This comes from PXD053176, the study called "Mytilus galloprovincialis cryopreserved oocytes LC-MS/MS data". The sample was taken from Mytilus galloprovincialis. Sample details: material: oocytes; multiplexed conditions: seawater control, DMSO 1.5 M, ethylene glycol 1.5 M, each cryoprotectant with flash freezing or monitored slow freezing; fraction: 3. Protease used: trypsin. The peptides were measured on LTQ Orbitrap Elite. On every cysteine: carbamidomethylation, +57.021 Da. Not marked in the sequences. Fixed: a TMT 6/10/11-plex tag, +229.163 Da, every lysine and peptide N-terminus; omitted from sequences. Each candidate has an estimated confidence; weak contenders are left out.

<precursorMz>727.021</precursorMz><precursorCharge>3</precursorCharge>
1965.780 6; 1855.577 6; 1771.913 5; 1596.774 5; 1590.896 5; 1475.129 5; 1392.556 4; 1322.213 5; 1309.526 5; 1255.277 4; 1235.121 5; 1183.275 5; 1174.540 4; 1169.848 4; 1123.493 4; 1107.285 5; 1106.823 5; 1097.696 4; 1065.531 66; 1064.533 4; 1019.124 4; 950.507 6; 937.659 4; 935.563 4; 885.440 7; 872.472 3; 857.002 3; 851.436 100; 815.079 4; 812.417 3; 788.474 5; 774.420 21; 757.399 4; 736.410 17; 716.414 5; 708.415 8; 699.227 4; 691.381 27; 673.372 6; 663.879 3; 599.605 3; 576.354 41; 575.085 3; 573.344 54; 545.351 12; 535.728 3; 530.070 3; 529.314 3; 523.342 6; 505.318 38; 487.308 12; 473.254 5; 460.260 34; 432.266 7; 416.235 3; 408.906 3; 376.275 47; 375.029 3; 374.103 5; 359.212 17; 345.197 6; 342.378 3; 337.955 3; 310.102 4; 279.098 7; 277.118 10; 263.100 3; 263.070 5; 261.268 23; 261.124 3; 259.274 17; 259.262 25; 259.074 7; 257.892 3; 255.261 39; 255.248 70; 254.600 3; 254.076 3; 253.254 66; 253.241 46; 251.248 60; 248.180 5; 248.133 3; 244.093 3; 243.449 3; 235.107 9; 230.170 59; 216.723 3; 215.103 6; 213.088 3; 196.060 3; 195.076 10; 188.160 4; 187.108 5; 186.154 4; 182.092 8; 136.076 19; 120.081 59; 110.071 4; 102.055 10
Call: ETLYDVDFEM[Oxidation]DAEK
Confidence: confident, 99%
Modifications: oxidation on M10
Matched intensity: 52%
Backbone bonds with an ion: 11 of 13
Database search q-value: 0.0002
Protein: VWFD domain-containing protein (MGAL_10B086551, A0A8B6HLW0)
Organism: Mytilus galloprovincialis
Measured neutral mass: 2178.041 Da
Order not shown by the fragments: F8-M10
What each peak is: {"376.28": "y1", "505.32": "y2", "576.35": "y3", "691.38": "y4", "359.21": "b1", "460.26": "b2", "573.34": "b3", "736.41": "b4", "851.44": "b5", "950.51": "b6", "1065.53": "b7", "487.31": "y2-H2O", "673.37": "y4-H2O", "774.42": "y5-CH4SO", "432.27": "a2", "545.35": "a3", "708.42": "a4", "187.11": "internal DV-CO", "215.10": "internal DV", "263.07": "internal M[Oxidation]D", "277.12": "internal FE", "279.10": "internal YD", "102.06": "immonium E", "120.08": "immonium F", "136.08": "immonium Y", "230.17": "whole tag"}